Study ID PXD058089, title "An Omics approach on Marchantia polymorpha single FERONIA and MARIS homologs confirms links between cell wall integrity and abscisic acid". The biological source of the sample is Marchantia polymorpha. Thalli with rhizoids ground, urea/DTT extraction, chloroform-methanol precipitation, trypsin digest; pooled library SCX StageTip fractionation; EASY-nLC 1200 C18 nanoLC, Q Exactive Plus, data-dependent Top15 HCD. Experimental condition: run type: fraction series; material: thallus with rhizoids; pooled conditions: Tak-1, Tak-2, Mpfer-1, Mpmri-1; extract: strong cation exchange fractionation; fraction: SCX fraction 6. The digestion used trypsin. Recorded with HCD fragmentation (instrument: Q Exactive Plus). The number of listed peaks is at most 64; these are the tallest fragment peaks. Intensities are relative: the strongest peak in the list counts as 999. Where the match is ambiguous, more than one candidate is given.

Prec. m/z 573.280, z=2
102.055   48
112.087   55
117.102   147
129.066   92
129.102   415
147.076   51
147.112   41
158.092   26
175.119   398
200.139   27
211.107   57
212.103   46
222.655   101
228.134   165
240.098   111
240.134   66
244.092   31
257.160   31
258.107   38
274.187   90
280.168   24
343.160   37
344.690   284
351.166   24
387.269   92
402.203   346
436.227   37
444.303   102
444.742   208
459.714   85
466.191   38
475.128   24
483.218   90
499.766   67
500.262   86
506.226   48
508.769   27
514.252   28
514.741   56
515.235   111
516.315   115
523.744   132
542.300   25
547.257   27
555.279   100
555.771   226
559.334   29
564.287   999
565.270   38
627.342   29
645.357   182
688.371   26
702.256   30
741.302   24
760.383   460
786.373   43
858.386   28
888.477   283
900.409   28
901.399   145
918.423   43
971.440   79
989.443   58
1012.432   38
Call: VQDDEDLRR, secure, 99%
Chemical formula: C45H76N16O19 | Explained intensity: 34% | Cleavages seen: 7 of 8 | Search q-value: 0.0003 | Protein match: MI domain-containing protein (AXG93_960s1220, A0A176VG49) | Species: Marchantia polymorpha | Measured neutral mass: 1144.545 Da | Order not shown by the fragments: L7-R8
Fragment ions:
102.055 → imm. E
112.087 → imm. R-NH3
158.092 → y_1-NH3
175.119 → y_1
200.139 → a_2
211.107 → b_2-NH3
228.134 → b_2
280.168 → y_4²⁺
343.160 → b_3
344.690 → y_5²⁺
402.203 → y_6²⁺
444.303 → y_3
459.714 → y_7²⁺
475.128 → internal DDED
514.741 → y_8-H2O²⁺
515.235 → y_8-NH3²⁺
523.744 → y_8²⁺
542.300 → y_4-NH3
559.334 → y_4
688.371 → y_5
702.256 → b_6
786.373 → y_6-NH3
900.409 → y_7-H2O
901.399 → y_7-NH3
918.423 → y_7
971.440 → b_8